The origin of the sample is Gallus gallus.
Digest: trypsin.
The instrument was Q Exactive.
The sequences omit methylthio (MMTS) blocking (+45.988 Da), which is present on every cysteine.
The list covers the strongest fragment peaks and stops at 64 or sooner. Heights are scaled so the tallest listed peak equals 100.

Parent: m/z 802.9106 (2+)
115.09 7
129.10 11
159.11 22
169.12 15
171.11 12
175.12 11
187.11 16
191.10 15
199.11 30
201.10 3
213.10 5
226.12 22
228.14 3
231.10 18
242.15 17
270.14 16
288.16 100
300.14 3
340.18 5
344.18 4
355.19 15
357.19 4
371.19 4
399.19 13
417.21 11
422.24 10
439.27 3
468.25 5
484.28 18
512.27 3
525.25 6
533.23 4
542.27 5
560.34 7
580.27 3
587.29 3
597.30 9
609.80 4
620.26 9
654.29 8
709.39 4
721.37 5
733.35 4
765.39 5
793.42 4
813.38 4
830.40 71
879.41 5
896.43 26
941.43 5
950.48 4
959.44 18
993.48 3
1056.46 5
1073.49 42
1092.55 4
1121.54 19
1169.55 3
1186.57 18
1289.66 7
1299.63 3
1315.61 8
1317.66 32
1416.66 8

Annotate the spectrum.
m/z 191.10: y2+
m/z 288.16: y3+
m/z 484.28: y5+
m/z 709.39: y7+
m/z 597.30: b6+
m/z 765.39: b8+
m/z 896.43: b9+
m/z 993.48: b10+
m/z 1121.54: b11+
m/z 609.80: b12++
m/z 1317.66: b13+
m/z 270.14: y3-H2O+
m/z 226.12: b3-NH3+
m/z 580.27: b6-NH3+
m/z 879.41: b9-NH3+
m/z 1289.66: a13+
m/z 300.14: int PAM
m/z 422.24: int PQPV
m/z 525.25: int PAMPQ
m/z 654.29: int PEQPAM

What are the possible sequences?
GGKPEQPAMPQPVPTA
Match confidence: confident
Next best: nothing close
Further peaks fit a co-eluting peptide: SVTELNEPLSNEDR, 2+, precursor 801.89. Ions: y1+ 175.12, b2+ 187.11, y4+ 533.23, y5+ 620.26, y6+ 733.35, y7+ 830.40, y8+ 959.44, y9+ 1073.49, y10+ 1186.57, y11+ 1315.61, y12+ 1416.66